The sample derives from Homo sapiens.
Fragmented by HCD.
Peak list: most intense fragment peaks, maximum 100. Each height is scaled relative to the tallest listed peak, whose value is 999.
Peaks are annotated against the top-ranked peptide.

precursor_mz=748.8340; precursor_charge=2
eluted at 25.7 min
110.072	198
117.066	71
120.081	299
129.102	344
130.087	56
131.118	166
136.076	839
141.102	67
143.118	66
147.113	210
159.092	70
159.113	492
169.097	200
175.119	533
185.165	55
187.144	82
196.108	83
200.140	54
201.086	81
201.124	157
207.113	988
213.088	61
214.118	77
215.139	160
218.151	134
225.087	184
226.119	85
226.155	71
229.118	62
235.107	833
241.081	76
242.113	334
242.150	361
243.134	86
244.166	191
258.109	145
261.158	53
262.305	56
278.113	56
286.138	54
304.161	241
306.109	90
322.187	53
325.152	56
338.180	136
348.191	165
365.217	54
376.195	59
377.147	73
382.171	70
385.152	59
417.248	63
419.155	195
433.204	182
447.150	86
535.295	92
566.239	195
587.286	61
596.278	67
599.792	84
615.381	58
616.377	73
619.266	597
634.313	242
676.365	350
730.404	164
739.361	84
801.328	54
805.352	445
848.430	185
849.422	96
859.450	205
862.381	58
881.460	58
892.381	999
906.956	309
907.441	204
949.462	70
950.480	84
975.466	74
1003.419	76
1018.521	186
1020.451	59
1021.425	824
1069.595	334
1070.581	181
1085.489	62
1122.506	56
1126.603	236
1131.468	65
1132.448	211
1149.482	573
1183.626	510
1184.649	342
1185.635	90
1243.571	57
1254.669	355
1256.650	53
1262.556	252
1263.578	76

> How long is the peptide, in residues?
The peptide has 12 residues.

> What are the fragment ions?
175.119 y1 +R
304.161 y2 +E
433.204 y3 +E
619.266 y5 +GE
805.352 y6 +W
892.381 y7 +S
1021.425 y8 +E
1149.482 y9 +Q
1262.556 y10 +L
235.107 b2 +SF
348.191 b3 +L
1003.419 y8-H2O
1131.468 y9-H2O
1132.448 y9-NH3
566.239 y9-H2O²⁺
587.286 b5-H2O
207.113 a2
120.081 imm(F)
159.092 imm(W)

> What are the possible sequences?
SFLQESWGEEER
Reliability: secure
Other candidates: none close

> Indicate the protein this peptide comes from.
Galectin-8 (LGALS8, O00214), residues 243 to 254.